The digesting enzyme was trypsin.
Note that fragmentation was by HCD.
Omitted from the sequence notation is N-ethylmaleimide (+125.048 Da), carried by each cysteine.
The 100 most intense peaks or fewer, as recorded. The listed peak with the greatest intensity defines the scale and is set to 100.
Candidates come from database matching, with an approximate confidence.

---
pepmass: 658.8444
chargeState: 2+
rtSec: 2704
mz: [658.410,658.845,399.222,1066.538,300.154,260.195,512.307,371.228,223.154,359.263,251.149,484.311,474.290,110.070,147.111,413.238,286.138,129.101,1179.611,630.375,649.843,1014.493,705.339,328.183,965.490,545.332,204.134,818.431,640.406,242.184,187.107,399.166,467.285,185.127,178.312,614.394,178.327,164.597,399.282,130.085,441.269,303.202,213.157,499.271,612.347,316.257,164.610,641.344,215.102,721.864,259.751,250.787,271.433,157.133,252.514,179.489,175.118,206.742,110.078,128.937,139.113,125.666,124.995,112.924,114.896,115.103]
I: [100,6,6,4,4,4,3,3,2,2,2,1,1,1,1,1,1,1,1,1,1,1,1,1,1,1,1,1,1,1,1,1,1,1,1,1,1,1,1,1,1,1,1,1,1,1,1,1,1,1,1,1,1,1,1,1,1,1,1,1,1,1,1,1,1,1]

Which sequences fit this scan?
HITFIGSEEVGK, probability 0.99

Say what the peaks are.
110.070: imm. H, 129.101: y1-H2O, 130.085: y1-NH3, 147.111: y1, 187.107: y2-NH3, 204.134: y2, 223.154: a2, 251.149: b2, 286.138: EVG internal, 303.202: y3, 499.271: b4, 612.347: b5, 649.843: p-H2O++, 658.845: p++, 705.339: y7, 818.431: y8, 965.490: y9, 1014.493: b9, 1066.538: y10, 1179.611: y11

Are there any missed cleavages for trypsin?
No site was missed.

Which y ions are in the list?
y1, y2, y3, y7, y8, y9, y10 and y11.

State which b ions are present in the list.
b2, b4, b5 and b9.